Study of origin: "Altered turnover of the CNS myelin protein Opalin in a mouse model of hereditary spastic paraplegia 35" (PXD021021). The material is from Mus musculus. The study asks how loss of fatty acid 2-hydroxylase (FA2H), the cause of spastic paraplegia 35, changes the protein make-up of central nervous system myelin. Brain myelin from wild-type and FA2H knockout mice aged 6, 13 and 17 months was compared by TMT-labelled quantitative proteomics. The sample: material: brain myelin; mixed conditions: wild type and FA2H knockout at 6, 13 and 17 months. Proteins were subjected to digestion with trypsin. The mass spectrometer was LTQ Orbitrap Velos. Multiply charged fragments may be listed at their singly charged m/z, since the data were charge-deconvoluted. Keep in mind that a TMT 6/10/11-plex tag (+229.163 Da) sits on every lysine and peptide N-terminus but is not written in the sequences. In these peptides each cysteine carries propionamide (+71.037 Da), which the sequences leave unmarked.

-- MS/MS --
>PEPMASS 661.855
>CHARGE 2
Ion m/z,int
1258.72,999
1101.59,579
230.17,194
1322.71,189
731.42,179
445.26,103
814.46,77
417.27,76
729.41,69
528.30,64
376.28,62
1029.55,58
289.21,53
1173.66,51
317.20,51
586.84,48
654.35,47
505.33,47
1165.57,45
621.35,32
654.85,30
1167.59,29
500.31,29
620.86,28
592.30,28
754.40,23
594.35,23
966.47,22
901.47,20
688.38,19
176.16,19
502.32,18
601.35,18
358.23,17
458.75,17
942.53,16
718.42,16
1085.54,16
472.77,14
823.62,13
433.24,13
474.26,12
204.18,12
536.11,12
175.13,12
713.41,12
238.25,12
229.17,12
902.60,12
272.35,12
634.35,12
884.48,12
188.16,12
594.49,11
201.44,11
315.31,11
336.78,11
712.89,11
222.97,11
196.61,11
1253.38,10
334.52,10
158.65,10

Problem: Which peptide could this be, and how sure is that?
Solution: SQM[Oxidation]PEEK
Conf.: 99%
Other contenders: none

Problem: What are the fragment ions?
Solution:
whole tag: 230.17
a1: 289.21
b1: 317.20
y1: 376.28
a2: 417.27
b2: 445.26
y2: 505.33
b3-CH4SO: 528.30
b3: 592.30
y4-H2O: 713.41
y4: 731.42
b5-CH4SO: 754.40
y5-CH4SO: 814.46
parent: 1322.71

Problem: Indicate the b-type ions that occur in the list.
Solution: b1, b2 and b3.